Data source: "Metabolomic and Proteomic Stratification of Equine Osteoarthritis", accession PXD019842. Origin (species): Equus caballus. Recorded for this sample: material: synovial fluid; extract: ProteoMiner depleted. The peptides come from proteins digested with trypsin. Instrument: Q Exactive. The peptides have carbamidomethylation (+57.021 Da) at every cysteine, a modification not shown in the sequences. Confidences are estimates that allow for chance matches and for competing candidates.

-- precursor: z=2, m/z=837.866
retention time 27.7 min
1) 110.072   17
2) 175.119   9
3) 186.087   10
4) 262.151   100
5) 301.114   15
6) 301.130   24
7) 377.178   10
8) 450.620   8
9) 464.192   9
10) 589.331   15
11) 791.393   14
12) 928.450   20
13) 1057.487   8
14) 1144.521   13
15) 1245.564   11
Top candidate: ANDETSEHSDVIDSR (confidence 99%)
Mods: none
Molecular formula: C65H103N21O31
Cleavages seen: 11 of 14
From protein: Secreted phosphoprotein 1 (SPP1, F7AYC1)
Protein positions: 249-263
Taxon: Equus caballus
Peak assignments: y(1) +R 175.119; y(2) +S 262.151; y(3) +D 377.178; y(5) +VI 589.331; y(7) +SD 791.393; y(8) +H 928.450; y(9) +E 1057.487; y(10) +S 1144.521; y(11) +T 1245.564; b(2) +AN 186.087; b(3) +D 301.114; immonium H 110.072